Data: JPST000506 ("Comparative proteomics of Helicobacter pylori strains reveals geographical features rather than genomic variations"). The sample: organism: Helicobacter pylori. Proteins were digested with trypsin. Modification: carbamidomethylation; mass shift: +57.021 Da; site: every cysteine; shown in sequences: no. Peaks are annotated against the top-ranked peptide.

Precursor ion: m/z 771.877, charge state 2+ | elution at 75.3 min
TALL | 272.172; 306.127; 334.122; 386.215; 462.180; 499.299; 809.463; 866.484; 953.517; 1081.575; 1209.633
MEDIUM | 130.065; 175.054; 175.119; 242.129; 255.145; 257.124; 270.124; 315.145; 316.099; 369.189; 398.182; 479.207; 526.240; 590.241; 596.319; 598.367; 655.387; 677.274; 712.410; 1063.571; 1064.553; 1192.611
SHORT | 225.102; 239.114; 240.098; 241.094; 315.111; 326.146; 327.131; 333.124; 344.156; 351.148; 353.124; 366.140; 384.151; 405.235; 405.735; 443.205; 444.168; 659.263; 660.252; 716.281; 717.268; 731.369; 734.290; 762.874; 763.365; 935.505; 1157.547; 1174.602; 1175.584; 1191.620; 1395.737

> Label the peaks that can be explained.
175.119: y1+ +R; 272.172: y2+ +P; 386.215: y3+ +N; 499.299: y4+ +I; 598.367: y5+ +V; 655.387: y6+ +G; 712.410: y7+ +G; 809.463: y8+ +P; 405.235: y8++; 866.484: y9+ +G; 953.517: y10+ +S; 1081.575: y11+ +Q; 1209.633: y12+ +Q; 334.122: b2+ +M[Oxidation]W; 462.180: b3+ +Q; 590.241: b4+ +Q; 677.274: b5+ +S; 734.290: b6+ +G; 1157.547: b11+; 255.145: y2-NH3+; 369.189: y3-NH3+; 935.505: y10-H2O+; 1063.571: y11-H2O+; 1064.553: y11-NH3+; 1191.620: y12-H2O+; 1192.611: y12-NH3+; 596.319: y12-H2O++; 270.124: b2-CH4SO+; 398.182: b3-CH4SO+; 444.168: b3-H2O+; 526.240: b4-CH4SO+; 659.263: b5-H2O+; 716.281: b6-H2O+; 717.268: b6-NH3+; 306.127: a2+; 762.874: precursor-H2O++; 763.365: precursor-NH3++; 257.124: internal-QQ; 315.145: internal-WQ; 326.146: internal-QQS-H2O; 344.156: internal-QQS; 443.205: internal-WQQ

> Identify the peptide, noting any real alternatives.
M[Oxidation]WQQSGPGGVINPR 99%

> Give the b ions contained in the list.
b2, b3, b4, b5, b6 and b11.

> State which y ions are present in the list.
y1, y2, y3, y4, y5, y6, y7, y8, y9, y10, y11 and y12.

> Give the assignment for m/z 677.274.
The peak at m/z 677.274 belongs to b5+, i.e. the first 5 residues (MWQQS), charge 1+.